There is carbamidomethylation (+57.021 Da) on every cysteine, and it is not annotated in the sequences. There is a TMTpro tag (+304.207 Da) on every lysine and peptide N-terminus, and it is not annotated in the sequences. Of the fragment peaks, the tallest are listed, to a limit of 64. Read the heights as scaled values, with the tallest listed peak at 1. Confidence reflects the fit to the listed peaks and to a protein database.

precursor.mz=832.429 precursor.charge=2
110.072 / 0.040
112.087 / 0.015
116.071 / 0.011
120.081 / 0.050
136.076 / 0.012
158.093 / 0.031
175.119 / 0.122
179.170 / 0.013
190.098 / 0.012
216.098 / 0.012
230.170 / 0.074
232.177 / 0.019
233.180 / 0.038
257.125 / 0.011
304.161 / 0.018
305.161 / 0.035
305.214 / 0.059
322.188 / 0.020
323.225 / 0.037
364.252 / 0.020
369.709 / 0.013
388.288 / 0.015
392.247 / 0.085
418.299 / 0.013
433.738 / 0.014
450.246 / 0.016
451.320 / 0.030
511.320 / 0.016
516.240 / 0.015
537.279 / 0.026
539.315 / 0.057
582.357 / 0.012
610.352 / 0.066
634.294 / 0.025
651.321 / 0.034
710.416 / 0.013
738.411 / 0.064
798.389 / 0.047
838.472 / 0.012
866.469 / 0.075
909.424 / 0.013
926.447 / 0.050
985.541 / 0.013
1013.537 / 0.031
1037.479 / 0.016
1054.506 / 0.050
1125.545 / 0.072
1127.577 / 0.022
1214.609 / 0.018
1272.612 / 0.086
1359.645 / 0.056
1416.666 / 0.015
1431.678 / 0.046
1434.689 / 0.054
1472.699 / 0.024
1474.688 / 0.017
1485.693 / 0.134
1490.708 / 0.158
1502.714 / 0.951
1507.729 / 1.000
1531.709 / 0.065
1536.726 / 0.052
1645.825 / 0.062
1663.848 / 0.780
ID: SFAQQFNSQFR
Conf.: 0.99
Modifications: only the fixed ones
Elemental formula: C69[13C]7H111N19[15N]2O21
Calculated mass: 1662.8439 Da
Matched intensity: 40%
Backbone bonds with an ion: 10 of 10
Source protein: EMILIN-2 (EMILIN2, A0A9F2R3Z5)
Residues: 798-808
Species: Python bivittatus
Precursor neutral mass: 1662.843 Da
Order not fixed by the main ion series: none
Peak assignments: imm. R-NH3 (112.09); imm. F (120.08); y(1)-NH3 (158.09); y(1) (175.12); y(2)-NH3 (305.16); tag ion (305.21); y(2) (322.19); a(1) (364.25); b(1) (392.25); y(3) (450.25); a(2) (511.32); y(4) (537.28); b(2) (539.32); a(3) (582.36); b(3) (610.35); y(5)-NH3 (634.29); y(5) (651.32); a(4) (710.42); b(4) (738.41); y(6) (798.39); a(5) (838.47); b(5) (866.47); y(7)-NH3 (909.42); y(7) (926.45); a(6) (985.54); b(6) (1013.54); y(8)-NH3 (1037.48); y(8) (1054.51); y(9) (1125.55); b(7) (1127.58); b(8) (1214.61); y(10) (1272.61); precursor (1663.85)

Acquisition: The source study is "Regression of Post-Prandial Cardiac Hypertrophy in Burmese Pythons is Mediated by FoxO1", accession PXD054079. Organism of origin: Python bivittatus. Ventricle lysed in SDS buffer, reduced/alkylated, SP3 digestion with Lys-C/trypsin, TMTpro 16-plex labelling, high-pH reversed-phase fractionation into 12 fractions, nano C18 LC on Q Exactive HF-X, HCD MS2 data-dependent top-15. Sample details: material: heart ventricle tissue; mixed: pooled feeding timepoints (TMT multiplex). Enzyme used for proteolysis: trypsin. The measurements were made on Q Exactive HF-X. Processing: isotope clusters collapsed and converted to charge 1; other peaks left as measured.